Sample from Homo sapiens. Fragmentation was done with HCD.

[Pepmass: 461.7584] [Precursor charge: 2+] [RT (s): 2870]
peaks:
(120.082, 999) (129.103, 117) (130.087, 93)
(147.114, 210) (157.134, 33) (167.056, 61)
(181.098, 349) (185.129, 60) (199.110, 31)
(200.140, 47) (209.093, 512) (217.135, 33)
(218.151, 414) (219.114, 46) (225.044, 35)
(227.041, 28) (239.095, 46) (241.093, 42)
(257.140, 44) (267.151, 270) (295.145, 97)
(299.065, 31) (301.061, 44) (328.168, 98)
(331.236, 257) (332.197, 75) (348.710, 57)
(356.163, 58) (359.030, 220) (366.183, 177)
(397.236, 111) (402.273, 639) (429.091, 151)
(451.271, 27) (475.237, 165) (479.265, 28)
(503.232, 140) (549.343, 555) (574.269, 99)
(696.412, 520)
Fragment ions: y1 +K = 147.114 | y2 +A = 218.151 | y3 +L = 331.236 | y4 +A = 402.273 | y5 +F = 549.343 | y6 +F = 696.412 | y6++ = 348.710 | y7++ +P = 397.236 | y1-H2O = 129.103 | y1-NH3 = 130.087 | y2-H2O = 200.140 | b2-H2O = 209.093 | b3-H2O = 356.163 | b4-H2O = 503.232 | b5-H2O = 574.269 | a2 = 199.110 | internal AL-CO = 157.134 | internal AL = 185.129 | internal FA = 219.114 | internal FF-CO = 267.151 | internal FF = 295.145 | internal FAL = 332.197 | internal FFA = 366.183 | internal FFAL = 479.265 | immonium F = 120.082
Putative peptide: EPFFALAK
Estimated probability: 99%
Also possible: n/a
Mods: none | Formula: C46H67N9O11 | Theoretical neutral mass: 921.4960 Da | Explained intensity: 80% | Cleavages seen: 7 of 7 | Organism: Homo sapiens | Observed mass: 921.502 Da | Residues the ladder does not order: none